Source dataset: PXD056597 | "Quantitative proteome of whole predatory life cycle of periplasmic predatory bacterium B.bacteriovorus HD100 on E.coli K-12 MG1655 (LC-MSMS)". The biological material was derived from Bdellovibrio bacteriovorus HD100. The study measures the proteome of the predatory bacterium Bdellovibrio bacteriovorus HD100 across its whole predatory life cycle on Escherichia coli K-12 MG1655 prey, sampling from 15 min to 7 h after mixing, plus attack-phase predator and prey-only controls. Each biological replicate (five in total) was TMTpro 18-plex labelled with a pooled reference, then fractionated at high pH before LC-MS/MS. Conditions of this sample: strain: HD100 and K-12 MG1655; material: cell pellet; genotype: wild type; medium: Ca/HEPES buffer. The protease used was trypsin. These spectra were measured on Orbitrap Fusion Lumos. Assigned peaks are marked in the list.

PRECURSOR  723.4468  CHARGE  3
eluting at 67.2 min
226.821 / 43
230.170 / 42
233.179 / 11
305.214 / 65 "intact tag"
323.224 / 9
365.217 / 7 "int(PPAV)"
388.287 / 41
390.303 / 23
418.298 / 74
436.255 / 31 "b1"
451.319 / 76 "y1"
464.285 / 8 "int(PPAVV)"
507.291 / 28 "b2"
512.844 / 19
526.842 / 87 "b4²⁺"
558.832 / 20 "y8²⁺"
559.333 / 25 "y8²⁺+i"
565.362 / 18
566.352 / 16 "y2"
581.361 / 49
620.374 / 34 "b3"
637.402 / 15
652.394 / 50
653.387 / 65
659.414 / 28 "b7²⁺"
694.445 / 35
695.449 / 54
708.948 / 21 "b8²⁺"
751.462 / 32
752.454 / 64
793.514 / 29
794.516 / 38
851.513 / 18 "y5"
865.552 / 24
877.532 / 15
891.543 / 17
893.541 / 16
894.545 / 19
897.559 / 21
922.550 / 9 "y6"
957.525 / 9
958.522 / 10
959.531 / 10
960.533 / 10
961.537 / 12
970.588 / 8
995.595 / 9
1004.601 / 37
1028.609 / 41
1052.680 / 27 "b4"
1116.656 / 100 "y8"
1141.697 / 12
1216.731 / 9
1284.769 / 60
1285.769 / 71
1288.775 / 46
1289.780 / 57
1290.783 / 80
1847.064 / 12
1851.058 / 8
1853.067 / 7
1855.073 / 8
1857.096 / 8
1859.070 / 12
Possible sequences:
1) [TMTpro]-MALK[TMTpro]PPAVVSDK[TMTpro] | 99%
Mods: a TMTpro tag on the N-terminus, a TMTpro tag on K4 and a TMTpro tag on K12
Formula: C80[13C]21H173N17[15N]6O25S
Error: -1.6 ppm
Intensity explained: 31%
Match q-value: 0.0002
Species: Bdellovibrio bacteriovorus
Neutral mass: 2167.319 Da
Order not fixed by the main ion series: V9-S10
Another precursor seems to contribute: [TMTpro]-LYIVSNK[TMTpro] (2+), giving 565.362 y2; 581.361 b2; 652.394 y3; 694.445 b3; 751.462 y4; 793.514 b4